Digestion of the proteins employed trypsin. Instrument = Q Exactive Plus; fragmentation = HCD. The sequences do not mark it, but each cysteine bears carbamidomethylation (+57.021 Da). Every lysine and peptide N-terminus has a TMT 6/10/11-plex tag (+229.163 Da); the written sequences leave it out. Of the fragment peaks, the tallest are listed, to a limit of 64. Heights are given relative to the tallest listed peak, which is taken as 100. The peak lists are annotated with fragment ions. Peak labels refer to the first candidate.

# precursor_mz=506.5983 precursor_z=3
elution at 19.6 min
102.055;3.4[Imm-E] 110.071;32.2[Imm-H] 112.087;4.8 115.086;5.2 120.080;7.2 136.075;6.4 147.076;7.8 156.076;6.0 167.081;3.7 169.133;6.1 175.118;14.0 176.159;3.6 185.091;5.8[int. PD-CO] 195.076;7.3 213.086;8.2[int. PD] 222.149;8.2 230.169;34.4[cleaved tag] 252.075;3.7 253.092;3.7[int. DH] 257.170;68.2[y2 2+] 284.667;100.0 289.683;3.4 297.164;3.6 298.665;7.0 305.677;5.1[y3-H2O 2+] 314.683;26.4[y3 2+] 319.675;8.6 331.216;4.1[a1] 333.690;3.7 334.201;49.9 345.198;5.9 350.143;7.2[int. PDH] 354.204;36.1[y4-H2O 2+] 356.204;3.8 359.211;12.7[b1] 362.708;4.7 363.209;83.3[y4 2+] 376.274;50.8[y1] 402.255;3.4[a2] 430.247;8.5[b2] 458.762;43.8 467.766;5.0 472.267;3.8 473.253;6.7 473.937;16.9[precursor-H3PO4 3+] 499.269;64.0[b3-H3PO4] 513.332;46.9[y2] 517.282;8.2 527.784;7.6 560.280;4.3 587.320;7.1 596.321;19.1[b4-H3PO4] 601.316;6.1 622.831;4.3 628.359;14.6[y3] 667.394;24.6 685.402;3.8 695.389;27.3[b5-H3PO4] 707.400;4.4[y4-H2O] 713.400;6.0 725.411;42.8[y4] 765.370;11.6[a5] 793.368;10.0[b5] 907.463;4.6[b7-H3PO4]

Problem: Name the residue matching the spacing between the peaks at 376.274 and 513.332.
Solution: A gap of 137.058 fits histidine (H), residue mass 137.059.

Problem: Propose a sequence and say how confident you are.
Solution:
1) EAS[Phospho]PVPDHK | 0.99

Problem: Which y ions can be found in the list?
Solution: y1, y2, y3 and y4.

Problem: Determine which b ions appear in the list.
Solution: b1, b2 and b5.